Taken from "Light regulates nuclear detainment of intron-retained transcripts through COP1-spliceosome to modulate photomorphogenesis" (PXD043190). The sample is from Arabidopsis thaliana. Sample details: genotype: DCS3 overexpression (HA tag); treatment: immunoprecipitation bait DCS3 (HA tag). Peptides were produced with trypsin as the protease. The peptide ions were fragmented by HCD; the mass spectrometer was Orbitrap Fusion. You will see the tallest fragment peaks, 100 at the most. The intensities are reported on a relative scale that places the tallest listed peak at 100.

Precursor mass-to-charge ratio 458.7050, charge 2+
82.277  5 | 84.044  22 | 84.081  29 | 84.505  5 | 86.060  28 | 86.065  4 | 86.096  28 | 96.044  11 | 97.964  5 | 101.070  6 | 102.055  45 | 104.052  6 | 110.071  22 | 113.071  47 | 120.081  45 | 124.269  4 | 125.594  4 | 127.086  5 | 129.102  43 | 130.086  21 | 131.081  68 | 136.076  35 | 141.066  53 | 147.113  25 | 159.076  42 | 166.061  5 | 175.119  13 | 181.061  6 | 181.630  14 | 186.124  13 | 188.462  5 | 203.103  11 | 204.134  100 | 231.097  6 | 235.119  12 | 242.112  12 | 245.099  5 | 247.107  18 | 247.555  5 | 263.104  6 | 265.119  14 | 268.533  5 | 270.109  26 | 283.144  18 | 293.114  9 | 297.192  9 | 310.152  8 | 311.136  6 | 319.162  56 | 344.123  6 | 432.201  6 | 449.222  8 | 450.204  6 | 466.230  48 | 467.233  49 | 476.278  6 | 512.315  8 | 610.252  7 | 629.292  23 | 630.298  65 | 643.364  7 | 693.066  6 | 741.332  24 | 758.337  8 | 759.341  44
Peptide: GTEYFDGK
Probability: 0.99
Molecular formula: C41H57N9O15
Calculated monoisotopic mass: 915.3974 Da
Mass error: -2.1 ppm
Neutral mass: 915.395 Da
Order not shown by the fragments: G1-T2
Ion assignments: 84.044 -> immonium E-H2O, 84.081 -> immonium K-NH3, 102.055 -> immonium E, 120.081 -> immonium F, 129.102 -> y1-H2O, 130.086 -> y1-NH3, 131.081 -> a2, 136.076 -> immonium Y, 141.066 -> b2-H2O, 147.113 -> y1, 159.076 -> b2, 186.124 -> y2-H2O, 203.103 -> TE-CO internal, 204.134 -> y2, 231.097 -> TE internal, 263.104 -> FD internal, 265.119 -> EY-CO internal, 270.109 -> b3-H2O, 293.114 -> EY internal, 319.162 -> y3, 466.230 -> y4, 629.292 -> y5, 758.337 -> y6